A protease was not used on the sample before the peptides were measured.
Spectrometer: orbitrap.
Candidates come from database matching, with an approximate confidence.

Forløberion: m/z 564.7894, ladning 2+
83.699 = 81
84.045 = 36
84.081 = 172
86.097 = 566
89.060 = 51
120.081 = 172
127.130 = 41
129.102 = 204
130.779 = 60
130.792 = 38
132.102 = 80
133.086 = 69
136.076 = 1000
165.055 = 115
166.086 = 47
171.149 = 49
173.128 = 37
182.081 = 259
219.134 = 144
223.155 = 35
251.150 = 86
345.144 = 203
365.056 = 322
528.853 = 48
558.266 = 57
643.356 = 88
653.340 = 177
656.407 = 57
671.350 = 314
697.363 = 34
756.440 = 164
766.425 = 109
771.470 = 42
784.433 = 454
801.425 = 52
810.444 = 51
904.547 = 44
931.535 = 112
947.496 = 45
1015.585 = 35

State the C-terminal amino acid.
Tyrosine, Y.

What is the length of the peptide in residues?
9 residues in total.

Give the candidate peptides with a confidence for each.
HLYGSLLYY
Confidence: 99%

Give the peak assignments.
86.10 Imm-L/I, 136.08 Imm-Y, 182.08 y1, 223.16 a2, 251.15 b2, 345.14 y2, 558.27 b5, 643.36 a6, 653.34 b6-H2O, 671.35 b6, 756.44 a7, 766.43 b7-H2O, 784.43 b7, 947.50 b8